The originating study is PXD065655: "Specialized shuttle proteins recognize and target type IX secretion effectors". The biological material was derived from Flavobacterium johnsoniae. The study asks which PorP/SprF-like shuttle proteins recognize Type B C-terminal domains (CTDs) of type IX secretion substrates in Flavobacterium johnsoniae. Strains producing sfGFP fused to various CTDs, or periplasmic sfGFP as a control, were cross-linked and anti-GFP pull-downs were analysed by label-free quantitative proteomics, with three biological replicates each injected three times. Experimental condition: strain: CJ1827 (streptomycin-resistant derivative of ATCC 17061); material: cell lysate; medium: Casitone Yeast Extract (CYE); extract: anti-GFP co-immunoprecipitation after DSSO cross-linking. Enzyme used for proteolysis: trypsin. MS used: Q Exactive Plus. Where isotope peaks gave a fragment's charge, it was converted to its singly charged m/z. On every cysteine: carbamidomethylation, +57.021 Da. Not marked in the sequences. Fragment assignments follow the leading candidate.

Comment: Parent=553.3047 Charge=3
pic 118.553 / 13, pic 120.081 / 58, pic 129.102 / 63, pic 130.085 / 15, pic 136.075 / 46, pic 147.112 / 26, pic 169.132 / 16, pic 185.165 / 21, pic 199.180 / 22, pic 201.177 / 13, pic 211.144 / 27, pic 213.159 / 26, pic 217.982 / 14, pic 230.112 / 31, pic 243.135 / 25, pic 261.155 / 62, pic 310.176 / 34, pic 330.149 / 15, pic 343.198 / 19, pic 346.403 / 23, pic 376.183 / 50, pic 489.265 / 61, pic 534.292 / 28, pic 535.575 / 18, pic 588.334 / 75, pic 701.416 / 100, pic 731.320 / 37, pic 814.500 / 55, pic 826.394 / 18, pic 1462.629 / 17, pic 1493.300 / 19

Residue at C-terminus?
Lysine [K].

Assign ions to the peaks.
y1 147.11, y2 261.16, y3 376.18, y4 489.27, y5 588.33, y6 701.42, y7 814.50, b7 731.32, y1-H2O 129.10, y1-NH3 130.09, b8-H2O 826.39, int LV-CO 185.17, int LV 213.16, int EL 243.14

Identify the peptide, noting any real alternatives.
LSDASQELLLVLDNK
Posterior probability: 99%